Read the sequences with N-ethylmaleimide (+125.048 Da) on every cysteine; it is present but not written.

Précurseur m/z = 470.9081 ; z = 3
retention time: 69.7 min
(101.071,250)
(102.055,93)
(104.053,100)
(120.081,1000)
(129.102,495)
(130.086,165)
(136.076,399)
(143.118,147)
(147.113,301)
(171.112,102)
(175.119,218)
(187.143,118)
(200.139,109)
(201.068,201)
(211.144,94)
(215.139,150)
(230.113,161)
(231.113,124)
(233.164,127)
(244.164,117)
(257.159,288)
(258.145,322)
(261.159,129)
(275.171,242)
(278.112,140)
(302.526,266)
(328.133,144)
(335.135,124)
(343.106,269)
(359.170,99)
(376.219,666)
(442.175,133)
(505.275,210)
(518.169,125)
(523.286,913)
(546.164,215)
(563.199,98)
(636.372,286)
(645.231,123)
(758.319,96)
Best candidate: VCNYGLIFTQK
Probability correct: 99%
Calculated mass: 1409.7013 Da | Precursor mass error: +0.8 ppm | Bond coverage: 7 of 10 | From protein: Non-selective voltage-gated ion channel VDAC3 (Vdac3, Q9R1Z0) | Taxon: Rattus norvegicus | Residues whose order the peaks leave open: V1-C2, Y4-L6
Peaks accounted for: Q immonium at 101.071; F immonium at 120.081; y1-H2O at 129.102; y1-NH3 at 130.086; Y immonium at 136.076; internal GL-CO at 143.118; y1 at 147.113; internal GL at 171.112; internal TQ at 230.113; internal IF-CO at 233.164; y2-H2O at 257.159; y2-NH3 at 258.145; internal IF at 261.159; y2 at 275.171; internal NY at 278.112; b2 at 328.133; internal NYG at 335.135; internal CN at 343.106; y3 at 376.219; b3 at 442.175; y4-H2O at 505.275; y4 at 523.286; y5 at 636.372; b5-NH3 at 645.231; b6-NH3 at 758.319

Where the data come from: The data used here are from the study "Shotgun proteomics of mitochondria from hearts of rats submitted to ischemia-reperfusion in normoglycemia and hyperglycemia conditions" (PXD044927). Sample from Rattus norvegicus. Sample details: material: cardiac mitochondria; treatment: ex vivo ischemia-reperfusion; medium: hyperglycemic Krebs-Henseleit buffer. enzyme=trypsin. Run on Q Exactive HF.